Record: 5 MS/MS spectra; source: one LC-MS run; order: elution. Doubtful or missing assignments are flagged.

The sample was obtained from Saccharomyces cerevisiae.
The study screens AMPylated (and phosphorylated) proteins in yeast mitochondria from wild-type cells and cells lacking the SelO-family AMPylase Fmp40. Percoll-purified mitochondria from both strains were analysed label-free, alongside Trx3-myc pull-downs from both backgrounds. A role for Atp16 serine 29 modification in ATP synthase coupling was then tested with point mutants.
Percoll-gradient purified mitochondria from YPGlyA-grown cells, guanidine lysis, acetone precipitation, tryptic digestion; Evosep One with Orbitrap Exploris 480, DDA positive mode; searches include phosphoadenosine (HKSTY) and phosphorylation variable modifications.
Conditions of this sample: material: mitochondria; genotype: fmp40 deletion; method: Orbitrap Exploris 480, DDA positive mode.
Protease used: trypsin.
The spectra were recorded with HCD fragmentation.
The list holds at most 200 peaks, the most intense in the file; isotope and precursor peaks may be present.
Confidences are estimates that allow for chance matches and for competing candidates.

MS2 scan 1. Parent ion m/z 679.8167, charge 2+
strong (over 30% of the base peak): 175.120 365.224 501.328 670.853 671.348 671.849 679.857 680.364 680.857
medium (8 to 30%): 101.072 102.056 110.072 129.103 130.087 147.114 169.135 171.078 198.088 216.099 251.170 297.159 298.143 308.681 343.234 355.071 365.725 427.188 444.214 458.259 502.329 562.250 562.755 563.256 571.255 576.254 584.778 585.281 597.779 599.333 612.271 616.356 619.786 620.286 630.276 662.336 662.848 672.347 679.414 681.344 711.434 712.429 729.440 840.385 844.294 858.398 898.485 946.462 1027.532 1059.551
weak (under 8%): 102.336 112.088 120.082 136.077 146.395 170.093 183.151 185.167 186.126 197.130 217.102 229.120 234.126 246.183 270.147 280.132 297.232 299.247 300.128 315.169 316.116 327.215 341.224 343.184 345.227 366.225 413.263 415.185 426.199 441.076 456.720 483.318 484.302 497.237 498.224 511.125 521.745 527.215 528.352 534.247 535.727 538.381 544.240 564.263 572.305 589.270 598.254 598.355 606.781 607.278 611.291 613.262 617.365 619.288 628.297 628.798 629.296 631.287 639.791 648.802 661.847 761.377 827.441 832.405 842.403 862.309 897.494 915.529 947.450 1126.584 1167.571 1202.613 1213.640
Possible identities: not identified

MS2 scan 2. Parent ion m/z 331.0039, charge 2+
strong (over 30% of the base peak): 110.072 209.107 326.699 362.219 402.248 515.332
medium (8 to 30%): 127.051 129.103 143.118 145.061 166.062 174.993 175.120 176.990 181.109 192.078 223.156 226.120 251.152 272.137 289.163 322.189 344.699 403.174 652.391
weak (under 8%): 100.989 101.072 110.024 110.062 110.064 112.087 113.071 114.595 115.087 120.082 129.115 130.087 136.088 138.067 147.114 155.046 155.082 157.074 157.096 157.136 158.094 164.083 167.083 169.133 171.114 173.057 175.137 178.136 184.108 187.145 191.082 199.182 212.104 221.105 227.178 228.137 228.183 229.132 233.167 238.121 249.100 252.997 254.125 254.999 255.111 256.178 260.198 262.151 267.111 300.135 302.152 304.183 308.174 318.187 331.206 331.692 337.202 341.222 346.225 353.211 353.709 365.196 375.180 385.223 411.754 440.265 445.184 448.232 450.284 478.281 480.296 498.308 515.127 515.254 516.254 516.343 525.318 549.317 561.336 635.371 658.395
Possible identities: no confident match

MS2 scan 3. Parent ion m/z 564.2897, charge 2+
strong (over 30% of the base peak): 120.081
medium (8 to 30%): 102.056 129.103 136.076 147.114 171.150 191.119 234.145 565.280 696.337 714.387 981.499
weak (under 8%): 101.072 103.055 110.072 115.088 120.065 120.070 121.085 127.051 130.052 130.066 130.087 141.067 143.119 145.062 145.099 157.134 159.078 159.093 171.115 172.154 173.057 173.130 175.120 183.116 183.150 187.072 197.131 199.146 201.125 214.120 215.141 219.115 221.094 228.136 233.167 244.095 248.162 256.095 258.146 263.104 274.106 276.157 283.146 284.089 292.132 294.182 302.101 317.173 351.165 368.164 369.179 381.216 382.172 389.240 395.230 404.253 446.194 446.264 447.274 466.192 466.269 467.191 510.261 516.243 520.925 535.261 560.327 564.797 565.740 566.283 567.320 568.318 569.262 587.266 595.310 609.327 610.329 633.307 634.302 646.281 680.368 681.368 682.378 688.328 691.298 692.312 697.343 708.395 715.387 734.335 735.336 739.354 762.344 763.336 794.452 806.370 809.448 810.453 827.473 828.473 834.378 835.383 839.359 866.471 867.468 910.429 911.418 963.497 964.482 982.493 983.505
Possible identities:
  FNGTLEAFTK (90%)
Cleavages seen: 8 of 9; Residues whose order the peaks leave open: F1-N2
Fragment ions:
* 102.06 = immonium E
* 120.08 = immonium F
* 121.09 = immonium F isotope
* 129.10 = y1-H2O
* 130.09 = y1-NH3
* 147.11 = y1
* 248.16 = y2
* 395.23 = y3
* 466.27 = y4
* 516.24 = b5-NH3
* 595.31 = y5
* 708.40 = y6
* 809.45 = y7
* 810.45 = y7 isotope
* 866.47 = y8
* 867.47 = y8 isotope
* 963.50 = y9-NH3
Further peaks fit a co-eluting peptide: DGELFYGLSK, 2+, precursor 564.79. Ions: b2 173.06, y2 234.15, b3 302.10, y4 404.25, y5 567.32, y6 714.39, y7 827.47

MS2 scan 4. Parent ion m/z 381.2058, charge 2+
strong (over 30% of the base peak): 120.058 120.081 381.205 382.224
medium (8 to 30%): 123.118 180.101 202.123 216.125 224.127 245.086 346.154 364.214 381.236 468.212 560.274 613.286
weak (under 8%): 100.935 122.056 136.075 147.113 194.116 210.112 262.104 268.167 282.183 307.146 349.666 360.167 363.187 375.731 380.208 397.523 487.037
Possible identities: unidentified

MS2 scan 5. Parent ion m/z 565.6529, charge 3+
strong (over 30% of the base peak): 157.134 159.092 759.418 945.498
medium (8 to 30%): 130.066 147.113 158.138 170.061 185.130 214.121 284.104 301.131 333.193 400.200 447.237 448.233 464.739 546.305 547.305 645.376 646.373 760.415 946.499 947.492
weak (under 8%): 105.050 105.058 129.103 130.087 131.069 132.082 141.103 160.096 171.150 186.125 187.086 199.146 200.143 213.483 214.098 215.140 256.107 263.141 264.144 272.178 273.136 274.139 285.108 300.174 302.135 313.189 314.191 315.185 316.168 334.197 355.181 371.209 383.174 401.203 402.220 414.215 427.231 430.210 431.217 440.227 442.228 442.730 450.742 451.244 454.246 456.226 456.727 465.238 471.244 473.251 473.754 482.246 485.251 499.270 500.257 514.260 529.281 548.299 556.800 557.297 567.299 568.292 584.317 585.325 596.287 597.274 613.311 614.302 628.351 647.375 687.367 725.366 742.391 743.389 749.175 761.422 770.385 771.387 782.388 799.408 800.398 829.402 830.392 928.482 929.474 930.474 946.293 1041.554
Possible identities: none found